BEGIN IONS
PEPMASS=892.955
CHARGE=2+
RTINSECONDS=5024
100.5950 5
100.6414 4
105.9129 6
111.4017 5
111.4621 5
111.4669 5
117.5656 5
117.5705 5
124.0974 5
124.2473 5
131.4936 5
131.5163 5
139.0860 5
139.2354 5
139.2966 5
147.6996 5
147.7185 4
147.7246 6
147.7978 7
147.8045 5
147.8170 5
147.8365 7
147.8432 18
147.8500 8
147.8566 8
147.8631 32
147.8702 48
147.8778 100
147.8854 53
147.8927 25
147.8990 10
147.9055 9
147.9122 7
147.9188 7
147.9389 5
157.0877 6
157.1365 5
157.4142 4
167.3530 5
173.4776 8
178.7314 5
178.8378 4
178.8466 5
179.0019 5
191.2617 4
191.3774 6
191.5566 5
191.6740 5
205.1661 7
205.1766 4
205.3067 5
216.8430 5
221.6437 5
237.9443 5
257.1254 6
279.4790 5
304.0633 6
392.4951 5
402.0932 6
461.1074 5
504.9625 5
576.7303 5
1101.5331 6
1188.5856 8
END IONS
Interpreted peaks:
- b3, 257.1254
- y9, 1101.5331
- y10, 1188.5856
Proposed peptide: QGAQLVSSSIDFEYIK [0.60]
Observed mass: 1783.895 Da

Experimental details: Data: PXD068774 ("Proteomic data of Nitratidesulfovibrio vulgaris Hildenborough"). The sample material stems from Nitratidesulfovibrio vulgaris str. Hildenborough. Conditions of this sample: strain: Hildenborough DSM 644; material: whole cell pellet; treatment: no sulfamethoxazole; dose: 0 µM; medium: hydrogen, acetate, sulfate; time: day 31, late stationary phase; extract: tryptic digest of crude extract. Digestion enzyme: trypsin. Precursors were fragmented using HCD; instrument: Orbitrap Fusion.